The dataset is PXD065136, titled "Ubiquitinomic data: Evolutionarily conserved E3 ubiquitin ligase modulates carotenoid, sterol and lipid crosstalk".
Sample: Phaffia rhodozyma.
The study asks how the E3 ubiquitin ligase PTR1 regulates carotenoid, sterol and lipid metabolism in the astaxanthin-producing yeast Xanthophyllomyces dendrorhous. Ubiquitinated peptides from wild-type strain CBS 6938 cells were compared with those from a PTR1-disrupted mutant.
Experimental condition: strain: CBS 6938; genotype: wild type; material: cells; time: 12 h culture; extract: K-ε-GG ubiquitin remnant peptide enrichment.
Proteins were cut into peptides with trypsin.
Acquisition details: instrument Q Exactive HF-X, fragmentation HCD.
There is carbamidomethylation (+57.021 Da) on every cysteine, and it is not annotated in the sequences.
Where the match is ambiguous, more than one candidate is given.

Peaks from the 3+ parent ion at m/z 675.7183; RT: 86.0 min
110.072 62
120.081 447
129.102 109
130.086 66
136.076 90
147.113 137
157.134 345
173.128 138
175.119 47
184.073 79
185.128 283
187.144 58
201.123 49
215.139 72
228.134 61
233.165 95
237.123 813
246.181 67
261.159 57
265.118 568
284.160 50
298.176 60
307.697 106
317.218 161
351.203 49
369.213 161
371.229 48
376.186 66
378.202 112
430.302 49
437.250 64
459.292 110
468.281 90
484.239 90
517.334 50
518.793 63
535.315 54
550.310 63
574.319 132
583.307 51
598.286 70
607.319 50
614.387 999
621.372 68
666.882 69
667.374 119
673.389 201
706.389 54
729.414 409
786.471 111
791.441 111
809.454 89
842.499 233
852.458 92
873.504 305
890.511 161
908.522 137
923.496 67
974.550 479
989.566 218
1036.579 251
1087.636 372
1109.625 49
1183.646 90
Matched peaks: 110.07 immonium H, 120.08 immonium F, 129.10 y1-H2O, 130.09 y1-NH3, 147.11 y1, 157.13 a2, 173.13 internal TV-CO, 185.13 b2, 201.12 internal TV, 228.13 internal VQ, 233.17 internal FL-CO, 246.18 y2, 261.16 internal FL, 298.18 internal PSI, 307.70 y6^2+, 317.22 y3, 369.21 internal PSIA, 371.23 b4, 376.19 internal FLD, 430.30 y4, 437.25 internal SVLH, 468.28 internal PSIAV, 517.33 y5, 518.79 b10^2+, 550.31 y10-H2O^2+, 614.39 y6, 621.37 b6, 706.39 b13^2+, 729.41 y7, 791.44 b8-H2O, 809.45 b8, 842.50 y8, 890.51 b9-H2O, 908.52 b9, 989.57 y9, 1036.58 b10, 1183.65 b11
Call: LASVLHSTVQFLDPSIAVK - 99%
Precursor error: +1.2 ppm; Share of listed intensity explained: 57%; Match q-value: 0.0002; Protein match: Eukaryotic translation initiation factor 3 subunit A (TIF32, A0A0F7SLV8); Residues: 548-566; Taxon: Phaffia rhodozyma; Neutral mass: 2024.133 Da; Residues whose order the peaks leave open: L1-A2, S3-V4, L5-H6, S7-T8
Another precursor seems to contribute: TYLTSLVDAQLK, charge 2, m/z 676.38; its peaks: 265.12 b2, 378.20 b3, 459.29 y4, 574.32 y5, 673.39 y6, 786.47 y7, 873.50 y8, 974.55 y9, 1087.64 y10